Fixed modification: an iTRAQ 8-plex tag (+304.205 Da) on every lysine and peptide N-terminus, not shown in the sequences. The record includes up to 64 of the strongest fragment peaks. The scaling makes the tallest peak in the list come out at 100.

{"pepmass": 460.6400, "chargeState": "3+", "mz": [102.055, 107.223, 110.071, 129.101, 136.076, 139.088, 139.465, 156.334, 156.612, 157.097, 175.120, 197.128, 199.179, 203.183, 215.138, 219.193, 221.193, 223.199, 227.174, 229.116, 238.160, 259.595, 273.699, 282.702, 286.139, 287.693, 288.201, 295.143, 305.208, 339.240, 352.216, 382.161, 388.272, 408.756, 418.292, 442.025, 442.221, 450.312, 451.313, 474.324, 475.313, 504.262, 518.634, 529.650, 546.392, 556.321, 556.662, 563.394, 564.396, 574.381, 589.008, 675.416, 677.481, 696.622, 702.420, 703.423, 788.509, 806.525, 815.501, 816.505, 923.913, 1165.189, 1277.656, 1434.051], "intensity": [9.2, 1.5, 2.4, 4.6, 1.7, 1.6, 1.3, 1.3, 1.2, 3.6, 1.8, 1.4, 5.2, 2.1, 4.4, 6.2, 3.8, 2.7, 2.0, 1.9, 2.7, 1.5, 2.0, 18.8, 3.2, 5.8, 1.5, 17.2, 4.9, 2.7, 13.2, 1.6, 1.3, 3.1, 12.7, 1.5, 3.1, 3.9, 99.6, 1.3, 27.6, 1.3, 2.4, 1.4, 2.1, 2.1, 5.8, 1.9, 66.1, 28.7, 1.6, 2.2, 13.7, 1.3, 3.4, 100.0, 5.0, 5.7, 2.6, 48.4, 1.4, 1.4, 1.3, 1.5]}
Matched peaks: y1 +K at 451.313 | y2 +I at 564.396 | y2^2+ at 282.702 | y3 +I at 677.481 | y3^2+ at 339.240 | y4 +E at 806.525 | b1 +I at 418.292 | b2 +G at 475.313 | b3 +V at 574.381 | b4 +E at 703.423 | b5 +I at 816.505 | y4-18 at 788.509 | a3 at 546.392 | internal GV-28 at 129.101 | internal GV at 157.097 | internal II-28 at 199.179 | internal II at 227.174 | internal VE at 229.116 | internal GVE at 286.139 | imm E at 102.055 | cleaved tag at 305.208
Shortlist:
1. IGVEIIK [confident, 99%]
Modified residues: only the fixed ones; Molecular formula: C50[13C]14H114N14[15N]2O16; Bond coverage: 6 of 6; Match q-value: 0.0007; Species: Phaeodactylum tricornutum

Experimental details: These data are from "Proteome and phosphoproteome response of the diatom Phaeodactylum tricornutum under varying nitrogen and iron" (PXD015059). Taxon: Phaeodactylum tricornutum. Sample details: material: cells. The enzyme used for digestion was trypsin. The spectra were recorded on LTQ Orbitrap Velos.